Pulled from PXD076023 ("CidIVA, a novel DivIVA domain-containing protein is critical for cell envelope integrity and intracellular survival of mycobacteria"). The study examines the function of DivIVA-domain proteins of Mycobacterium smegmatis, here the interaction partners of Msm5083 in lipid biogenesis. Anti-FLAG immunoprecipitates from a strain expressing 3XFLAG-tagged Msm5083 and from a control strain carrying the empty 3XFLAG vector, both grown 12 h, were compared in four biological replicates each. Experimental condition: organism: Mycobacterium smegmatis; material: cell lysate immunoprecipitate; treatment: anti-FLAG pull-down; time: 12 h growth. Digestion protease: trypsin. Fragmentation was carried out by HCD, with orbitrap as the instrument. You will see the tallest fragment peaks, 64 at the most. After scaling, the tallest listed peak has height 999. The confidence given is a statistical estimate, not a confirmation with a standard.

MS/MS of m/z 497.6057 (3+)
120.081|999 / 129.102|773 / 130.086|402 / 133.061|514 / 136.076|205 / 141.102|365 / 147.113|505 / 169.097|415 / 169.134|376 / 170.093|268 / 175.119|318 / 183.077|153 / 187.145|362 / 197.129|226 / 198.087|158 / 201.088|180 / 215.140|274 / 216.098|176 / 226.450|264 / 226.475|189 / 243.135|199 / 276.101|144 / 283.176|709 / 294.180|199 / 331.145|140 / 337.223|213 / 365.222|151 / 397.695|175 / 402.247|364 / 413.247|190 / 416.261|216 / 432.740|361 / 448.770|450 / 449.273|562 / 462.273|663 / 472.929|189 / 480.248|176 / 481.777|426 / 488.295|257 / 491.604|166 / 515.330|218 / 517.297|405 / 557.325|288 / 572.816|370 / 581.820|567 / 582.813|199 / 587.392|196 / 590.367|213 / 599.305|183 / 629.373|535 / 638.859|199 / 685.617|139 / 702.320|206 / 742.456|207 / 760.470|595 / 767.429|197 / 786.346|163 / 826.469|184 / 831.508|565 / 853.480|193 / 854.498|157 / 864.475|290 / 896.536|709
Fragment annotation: 147.11 -> y1 +K, 294.18 -> y2 +F, 365.22 -> y3 +A, 462.27 -> y4 +P, 590.37 -> y5 +K, 760.47 -> y7 +GI, 831.51 -> y8 +A, 416.26 -> y8^2+, 481.78 -> y9^2+ +M, 517.30 -> y10^2+ +A, 581.82 -> y11^2+ +E, 216.10 -> b3 +GGT, 129.10 -> y1-H2O, 130.09 -> y1-NH3, 572.82 -> y11-H2O^2+, 198.09 -> b3-H2O, 491.60 -> prec-H2O^3+, 331.15 -> internal AMAG, 120.08 -> immonium F
Proposed peptide: GGTIEAMAGIKPAFK (0.99)
Precursor mass error: -0.7 ppm
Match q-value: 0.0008